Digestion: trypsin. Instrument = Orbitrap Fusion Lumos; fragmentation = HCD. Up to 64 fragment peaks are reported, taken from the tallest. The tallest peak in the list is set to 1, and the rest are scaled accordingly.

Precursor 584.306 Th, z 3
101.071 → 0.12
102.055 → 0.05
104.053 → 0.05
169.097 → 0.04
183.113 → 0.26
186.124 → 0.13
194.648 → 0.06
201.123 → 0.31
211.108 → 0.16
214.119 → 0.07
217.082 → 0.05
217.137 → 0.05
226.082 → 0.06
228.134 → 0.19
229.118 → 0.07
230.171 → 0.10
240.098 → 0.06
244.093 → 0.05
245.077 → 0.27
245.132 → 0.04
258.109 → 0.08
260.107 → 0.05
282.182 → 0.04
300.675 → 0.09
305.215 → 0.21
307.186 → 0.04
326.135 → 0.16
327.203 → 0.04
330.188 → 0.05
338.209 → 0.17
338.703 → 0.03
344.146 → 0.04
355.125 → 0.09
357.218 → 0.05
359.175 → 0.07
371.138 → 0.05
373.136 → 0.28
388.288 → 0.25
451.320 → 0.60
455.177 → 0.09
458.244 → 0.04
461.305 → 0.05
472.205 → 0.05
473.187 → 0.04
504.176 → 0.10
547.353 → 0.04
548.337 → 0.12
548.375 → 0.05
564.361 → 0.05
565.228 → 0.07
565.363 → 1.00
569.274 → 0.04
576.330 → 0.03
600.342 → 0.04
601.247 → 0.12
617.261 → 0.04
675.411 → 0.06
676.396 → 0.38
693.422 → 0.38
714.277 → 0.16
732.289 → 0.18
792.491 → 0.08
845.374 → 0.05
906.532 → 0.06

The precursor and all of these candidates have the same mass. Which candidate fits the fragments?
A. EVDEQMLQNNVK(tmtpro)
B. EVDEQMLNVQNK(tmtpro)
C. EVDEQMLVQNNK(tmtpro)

B, i.e. EVDEQMLNVQNK(tmtpro). Matched fragment ions of the b and y series: 8 for A, 11 for B and 9 for C.

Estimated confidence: 99%
Matched peaks:
* 101.07 = immonium Q
* 102.06 = a1
* 104.05 = immonium M
* 186.12 = NV-CO internal
* 201.12 = a2
* 211.11 = b2-H2O
* 214.12 = NV internal
* 217.08 = DE-CO internal
* 217.14 = ML-CO internal
* 228.13 = LN internal
* 229.12 = b2
* 240.10 = EQ-H2O internal
* 245.08 = DE internal
* 245.13 = ML internal
* 258.11 = EQ internal
* 260.11 = QM internal
* 305.22 = whole tag
* 326.14 = b3-H2O
* 327.20 = LNV internal
* 338.70 = y3-NH3++
* 344.15 = b3
* 355.13 = DEQ-H2O internal
* 359.18 = MLN internal
* 373.14 = DEQ internal
* 451.32 = y1
* 455.18 = b4-H2O
* 458.24 = MLNV internal
* 472.21 = VDEQ internal
* 473.19 = b4
* 504.18 = DEQM internal
* 547.35 = y2-H2O
* 548.34 = y2-NH3
* 565.36 = y2
* 601.25 = b5
* 675.41 = y3-H2O
* 676.40 = y3-NH3
* 693.42 = y3
* 714.28 = b6-H2O
* 732.29 = b6
* 792.49 = y4
* 845.37 = b7
* 906.53 = y5